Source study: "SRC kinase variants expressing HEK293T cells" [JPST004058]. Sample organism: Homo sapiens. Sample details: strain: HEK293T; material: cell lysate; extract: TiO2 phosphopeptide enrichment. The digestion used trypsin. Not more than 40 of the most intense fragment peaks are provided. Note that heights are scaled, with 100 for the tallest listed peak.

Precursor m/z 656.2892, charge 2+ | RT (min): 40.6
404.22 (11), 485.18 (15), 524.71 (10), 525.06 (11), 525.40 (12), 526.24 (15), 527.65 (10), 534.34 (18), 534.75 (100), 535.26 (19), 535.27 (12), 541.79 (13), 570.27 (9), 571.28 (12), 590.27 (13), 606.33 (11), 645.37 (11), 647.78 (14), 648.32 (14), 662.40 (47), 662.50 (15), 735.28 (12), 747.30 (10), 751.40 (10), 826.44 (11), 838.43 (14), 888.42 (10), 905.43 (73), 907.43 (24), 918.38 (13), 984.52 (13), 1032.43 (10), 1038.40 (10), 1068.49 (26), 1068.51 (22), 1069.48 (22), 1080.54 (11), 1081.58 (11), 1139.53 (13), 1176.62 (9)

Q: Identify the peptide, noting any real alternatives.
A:
* DGAYY(+79.97)QLFVR, 0.90

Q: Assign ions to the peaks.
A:
- Y(+79.97)QL internal, 485.18
- y7-NH3 2+, 526.24
- y4, 534.34
- y7 2+, 534.75
- y8 2+, 570.27
- y9-NH3 2+, 590.27
- y5-NH3, 645.37
- prec-NH3 2+, 647.78
- y5, 662.40
- y6-NH3, 888.42
- y6, 905.43
- b8, 1038.40
- y7, 1068.49
- y8, 1139.53

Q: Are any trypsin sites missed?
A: The peptide contains none.

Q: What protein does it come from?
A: tRNA (34-2'-O)-methyltransferase regulator WDR6 (WDR6, Q9NNW5), residues 588 to 597.

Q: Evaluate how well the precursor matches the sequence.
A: The expected m/z is 656.2921, making the error -4.4 ppm.

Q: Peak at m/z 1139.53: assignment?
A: The peak at m/z 1139.53 belongs to y8, i.e. the last 8 residues (AYYQLFVR), charge 1+.